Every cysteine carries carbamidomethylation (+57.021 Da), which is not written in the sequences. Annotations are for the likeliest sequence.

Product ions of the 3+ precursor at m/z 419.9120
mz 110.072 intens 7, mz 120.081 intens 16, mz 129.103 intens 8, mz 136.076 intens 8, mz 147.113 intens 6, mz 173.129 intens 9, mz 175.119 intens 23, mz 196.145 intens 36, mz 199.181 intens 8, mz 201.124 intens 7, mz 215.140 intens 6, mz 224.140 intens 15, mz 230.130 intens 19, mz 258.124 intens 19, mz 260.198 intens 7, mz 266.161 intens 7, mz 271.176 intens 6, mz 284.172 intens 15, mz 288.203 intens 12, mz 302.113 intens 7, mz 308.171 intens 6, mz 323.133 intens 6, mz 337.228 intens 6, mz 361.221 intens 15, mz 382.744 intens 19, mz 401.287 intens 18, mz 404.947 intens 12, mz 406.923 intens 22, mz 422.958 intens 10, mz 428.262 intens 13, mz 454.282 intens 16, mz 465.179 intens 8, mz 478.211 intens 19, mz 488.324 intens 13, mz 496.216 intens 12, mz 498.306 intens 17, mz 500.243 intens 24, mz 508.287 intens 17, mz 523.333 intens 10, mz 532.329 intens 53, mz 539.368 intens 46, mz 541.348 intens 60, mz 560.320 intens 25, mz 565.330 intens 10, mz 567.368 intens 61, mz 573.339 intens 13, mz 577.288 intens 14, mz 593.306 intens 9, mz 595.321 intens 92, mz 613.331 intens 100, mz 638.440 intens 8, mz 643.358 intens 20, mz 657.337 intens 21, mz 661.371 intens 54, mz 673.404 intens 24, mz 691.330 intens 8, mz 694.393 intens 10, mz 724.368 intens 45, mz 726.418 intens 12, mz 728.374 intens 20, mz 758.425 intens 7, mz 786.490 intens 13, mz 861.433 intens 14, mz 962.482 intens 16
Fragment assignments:
m/z 560.320: y4
m/z 673.404: y5
m/z 284.172: y2
m/z 786.490: y6
m/z 129.103: y1-H2O
m/z 136.076: Imm-Y
m/z 266.161: y2-H2O
m/z 110.072: Imm-H
m/z 147.113: y1
m/z 215.140: a2
Top hit: IEGATLLYIHK 90%
Modified residues: none; Formula: C59H96N14O16; Intensity explained: 10%; Protein's organism: Homo sapiens; Observed mass: 1256.714 Da

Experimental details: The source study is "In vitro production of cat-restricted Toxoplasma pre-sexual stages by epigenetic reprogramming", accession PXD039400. Species in the dataset: Homo sapiens and Toxoplasma gondii RH. Experimental condition: strain: RH AP2XII-1 mAID / AP2XI-2 mAID; material: infected human foreskin fibroblast cells; genotype: AP2XII-1 and AP2XI-2 conditional double knockdown (auxin-inducible degron); treatment: indole-3-acetic acid (AP2 depletion); time: 48 h; medium: DMEM with 10% fetal bovine serum. The digestion used trypsin. Instrument used: Q Exactive HF.